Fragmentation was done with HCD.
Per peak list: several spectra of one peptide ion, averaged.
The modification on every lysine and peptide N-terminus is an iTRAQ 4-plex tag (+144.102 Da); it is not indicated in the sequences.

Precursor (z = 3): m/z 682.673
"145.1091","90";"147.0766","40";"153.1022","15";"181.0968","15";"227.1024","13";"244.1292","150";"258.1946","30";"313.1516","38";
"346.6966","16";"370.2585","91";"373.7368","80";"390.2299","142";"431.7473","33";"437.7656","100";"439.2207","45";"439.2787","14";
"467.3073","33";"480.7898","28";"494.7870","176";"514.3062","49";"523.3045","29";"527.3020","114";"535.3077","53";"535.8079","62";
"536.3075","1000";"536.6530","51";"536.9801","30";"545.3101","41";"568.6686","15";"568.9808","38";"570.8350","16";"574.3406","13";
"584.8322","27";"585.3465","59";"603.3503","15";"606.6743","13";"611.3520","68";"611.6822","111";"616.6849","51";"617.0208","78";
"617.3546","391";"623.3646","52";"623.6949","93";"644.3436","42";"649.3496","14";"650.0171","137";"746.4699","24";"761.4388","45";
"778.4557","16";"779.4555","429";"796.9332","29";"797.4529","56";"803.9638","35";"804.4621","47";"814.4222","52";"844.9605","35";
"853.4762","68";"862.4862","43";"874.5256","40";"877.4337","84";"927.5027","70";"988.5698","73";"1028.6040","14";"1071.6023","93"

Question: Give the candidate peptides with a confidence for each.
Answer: LSKEQNT[+79.9663]PPKS[+79.9663]PQ
Confidence: 99%

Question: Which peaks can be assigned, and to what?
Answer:
* 536.3075 = b7-H3PO4 2+
* 779.4555 = y6-H3PO4
* 494.7870 = b6 2+
* 244.1292 = y2
* 390.2299 = y6-H3PO4 2+
* 650.0171 = precursor-H3PO4 3+
* 437.7656 = b5 2+
* 1071.6023 = b7-H3PO4
* 370.2585 = int PK
* 145.1091 = tag ion
* 877.4337 = y6
* 373.7368 = b4 2+
* 988.5698 = b6
* 585.3465 = y4-H3PO4
* 439.2207 = y6 2+
* 644.3436 = int KEQN
* 147.0766 = y1
* 874.5256 = b5
* 313.1516 = y3-H3PO4
* 467.3073 = int PPK
* 258.1946 = b1
* 584.8322 = b8-H3PO4 2+
* 746.4699 = b4
* 227.1024 = y2-NH3

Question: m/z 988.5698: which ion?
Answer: You are looking at b6 at m/z 988.5698, which corresponds to the first 6 residues (LSKEQN), charge 1+.

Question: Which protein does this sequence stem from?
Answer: La-related protein 4B (Larp4b, Q6A0A2), residues 729 to 741.

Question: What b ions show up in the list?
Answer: b1, b4, b5 and b6.